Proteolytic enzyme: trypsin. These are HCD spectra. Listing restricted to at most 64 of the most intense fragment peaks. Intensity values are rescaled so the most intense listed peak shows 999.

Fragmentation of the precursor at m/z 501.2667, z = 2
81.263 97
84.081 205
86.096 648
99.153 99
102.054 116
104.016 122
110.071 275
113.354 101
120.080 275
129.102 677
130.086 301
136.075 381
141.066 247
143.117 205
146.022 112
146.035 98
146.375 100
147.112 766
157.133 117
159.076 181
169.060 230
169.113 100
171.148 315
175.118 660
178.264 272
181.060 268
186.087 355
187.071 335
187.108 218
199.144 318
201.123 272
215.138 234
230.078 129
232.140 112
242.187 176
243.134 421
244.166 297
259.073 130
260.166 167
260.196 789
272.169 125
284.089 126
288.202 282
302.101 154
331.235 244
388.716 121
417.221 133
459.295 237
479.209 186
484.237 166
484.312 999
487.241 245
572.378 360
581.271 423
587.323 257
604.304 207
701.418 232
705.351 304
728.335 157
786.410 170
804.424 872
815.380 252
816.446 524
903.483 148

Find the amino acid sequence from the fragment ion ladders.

A precursor at m/z 501.2667 with charge 2+ means a neutral mass of 1000.519 Da.

In the y series, reading runs from the C-terminus and begins at water plus a proton (19.018):
y1 147.112: +128.094 = K
y2 260.196: +113.084 = L/I
y3 331.235: +71.039 = A
y4 459.295: +128.060 = Q
y5 572.378: +113.083 = L/I
y6 701.418: +129.040 = E
y7 816.446: +115.028 = D
Mass difference, last y ion to MH+: 185.08 = a gap consistent with A + N, or G + Q

These singly charged ions give only part of the sequence: [185.08 Da]DELQALK. I and L are not distinguished.

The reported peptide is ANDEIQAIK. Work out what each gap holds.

185.08 = AN (calculated 185.080)
Peptide mass: 1000.519 Da (calculated).

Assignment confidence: 0.99
Annotated peaks: {"K-NH3 immonium": 84.081, "L/I immonium": 86.096, "E immonium": 102.054, "y1-H2O": 129.102, "y1-NH3": 130.086, "y1": 147.112, "b2-NH3": 169.060, "b2": 186.087, "y2-H2O": 242.187, "y2": 260.196, "b3-NH3": 284.089, "y3": 331.235, "y4": 459.295, "y5": 572.378, "y6": 701.418, "y7": 816.446}